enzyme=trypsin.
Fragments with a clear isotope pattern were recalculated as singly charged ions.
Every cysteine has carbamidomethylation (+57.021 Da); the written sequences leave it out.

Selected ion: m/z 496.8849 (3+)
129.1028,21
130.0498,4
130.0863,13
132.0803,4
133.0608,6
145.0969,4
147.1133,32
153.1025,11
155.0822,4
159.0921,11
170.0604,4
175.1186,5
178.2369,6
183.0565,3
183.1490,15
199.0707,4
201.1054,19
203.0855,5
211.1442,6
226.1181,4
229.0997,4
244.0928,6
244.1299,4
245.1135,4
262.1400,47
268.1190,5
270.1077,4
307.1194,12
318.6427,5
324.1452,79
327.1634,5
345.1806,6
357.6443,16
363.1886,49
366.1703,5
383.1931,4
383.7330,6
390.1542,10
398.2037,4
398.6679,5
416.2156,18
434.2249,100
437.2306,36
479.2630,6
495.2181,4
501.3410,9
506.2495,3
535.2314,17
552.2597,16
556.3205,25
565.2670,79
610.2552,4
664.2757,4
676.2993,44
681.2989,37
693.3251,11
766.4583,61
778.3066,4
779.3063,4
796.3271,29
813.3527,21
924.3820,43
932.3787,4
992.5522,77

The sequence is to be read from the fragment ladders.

Precursor: m/z 496.8849; charge: 3+; neutral mass: 1487.633 Da.

Stepping through the y ions from the C-terminus, beginning from water plus a proton (19.018):
y1 147.1133: +128.0955 = K
y2 262.1400: +115.0267 = D
y3 363.1886: +101.0486 = T
y4 434.2249: +71.0363 = A
y5 565.2670: +131.0421 = M
y6 693.3251: +128.0581 = Q
Step from the last y ion to MH+: 795.32 = a stretch of undetermined residues

Stepping through the b ions from the N-terminus, beginning from a proton (1.007):
b2 324.1452: +323.1379 = maybe H + W; order not shown
b3 437.2306: +113.0854 = L/I
b4 552.2597: +115.0291 = tentatively D
b5 681.2989: +129.0392 = E
b6 796.3271: +115.0282 = D
b7 924.3820: +128.0549 = Q

These steps get as far as [gap 323.1379]L[gap 115.0291]EDQMATDK, leaving the gaps open. Leu and Ile weigh the same, so both are written L.

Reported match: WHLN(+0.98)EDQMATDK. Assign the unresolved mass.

WH accounts for the 323.1379 gap (calc. 323.138).
N(+0.98) accounts for the 115.0291 gap (calc. 115.027).
Calculated mass 1487.635 Da; observed 1487.633 Da.

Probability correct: 98%
Peak assignments: 129.1028 [y1-H2O], 130.0863 [y1-NH3], 147.1133 [y1], 159.0921 [Imm-W], 203.0855 [internal MA], 244.0928 [internal DQ], 244.1299 [y2-H2O], 245.1135 [y2-NH3], 262.1400 [y2], 268.1190 [b4-NH3^2], 324.1452 [b2], 345.1806 [y3-H2O], 363.1886 [y3], 390.1542 [b6-NH3^2], 398.6679 [b6^2], 416.2156 [y4-H2O], 434.2249 [y4], 437.2306 [b3], 495.2181 [internal HLN(+0.98)E], 535.2314 [b4-NH3], 552.2597 [b4], 565.2670 [y5], 664.2757 [b5-NH3], 676.2993 [y6-NH3], 681.2989 [b5], 693.3251 [y6], 779.3063 [b6-NH3], 796.3271 [b6], 924.3820 [b7]